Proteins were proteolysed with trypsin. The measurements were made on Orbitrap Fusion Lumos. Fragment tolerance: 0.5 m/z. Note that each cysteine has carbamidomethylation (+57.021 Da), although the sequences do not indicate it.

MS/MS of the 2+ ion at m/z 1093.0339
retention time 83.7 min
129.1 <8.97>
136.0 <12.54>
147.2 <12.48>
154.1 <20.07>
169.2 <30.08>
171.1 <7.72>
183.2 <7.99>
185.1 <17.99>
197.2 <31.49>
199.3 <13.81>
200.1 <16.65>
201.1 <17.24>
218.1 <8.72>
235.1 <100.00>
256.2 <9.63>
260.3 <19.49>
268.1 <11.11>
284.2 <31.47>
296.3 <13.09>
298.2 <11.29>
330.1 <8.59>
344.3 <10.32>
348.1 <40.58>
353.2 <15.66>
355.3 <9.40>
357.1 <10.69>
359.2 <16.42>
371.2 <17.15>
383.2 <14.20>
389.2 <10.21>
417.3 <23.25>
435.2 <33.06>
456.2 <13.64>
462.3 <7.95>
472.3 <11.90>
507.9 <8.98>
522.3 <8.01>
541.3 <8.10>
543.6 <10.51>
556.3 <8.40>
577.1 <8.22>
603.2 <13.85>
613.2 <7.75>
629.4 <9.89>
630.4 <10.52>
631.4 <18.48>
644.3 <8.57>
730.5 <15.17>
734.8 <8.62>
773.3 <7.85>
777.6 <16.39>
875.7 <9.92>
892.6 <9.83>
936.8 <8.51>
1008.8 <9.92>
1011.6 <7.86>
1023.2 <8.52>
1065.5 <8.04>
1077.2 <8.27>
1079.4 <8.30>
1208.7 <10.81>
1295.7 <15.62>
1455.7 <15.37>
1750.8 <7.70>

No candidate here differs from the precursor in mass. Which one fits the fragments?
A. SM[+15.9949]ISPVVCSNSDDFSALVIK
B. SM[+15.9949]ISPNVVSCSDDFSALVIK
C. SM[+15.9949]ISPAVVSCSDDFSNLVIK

Option A.

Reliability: confident
Labelled peaks: 129.1 y1-18, 147.2 y1, 235.1 b2, 260.3 y2, 330.1 b3-18, 348.1 b3, 359.2 y3, 417.3 b4-18, 435.2 b4, 472.3 y4, 543.6 y5, 613.2 b6-18, 630.4 y6, 631.4 b6, 730.5 b7, 777.6 y7, 892.6 y8, 1208.7 y11, 1295.7 y12, 1455.7 y13, 1750.8 y16